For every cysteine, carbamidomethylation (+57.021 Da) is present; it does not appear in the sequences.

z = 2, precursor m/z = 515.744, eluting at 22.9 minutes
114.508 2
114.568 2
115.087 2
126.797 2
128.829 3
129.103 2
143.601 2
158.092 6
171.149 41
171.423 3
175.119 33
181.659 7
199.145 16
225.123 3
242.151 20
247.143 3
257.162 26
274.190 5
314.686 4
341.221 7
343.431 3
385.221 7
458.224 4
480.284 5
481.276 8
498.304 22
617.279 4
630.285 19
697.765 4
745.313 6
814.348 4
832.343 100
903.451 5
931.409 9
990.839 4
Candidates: {"VVSDDGGPER": "high, 99%"}
Mods: none
Molecular formula: C41H67N13O18
Share of listed intensity explained: 54%
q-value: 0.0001
Taxon: Mycobacterium tuberculosis
Residues the ladder does not order: D4-E9
Matched peaks: 158.092 [y1-17], 171.149 [a2], 175.119 [y1], 199.145 [b2], 745.313 [y7], 832.343 [y8], 931.409 [y9]

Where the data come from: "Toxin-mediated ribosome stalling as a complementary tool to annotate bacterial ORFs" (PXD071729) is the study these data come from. Taxon: Mycobacterium tuberculosis H37Rv. The sample was digested using trypsin. These spectra were measured on Orbitrap Eclipse.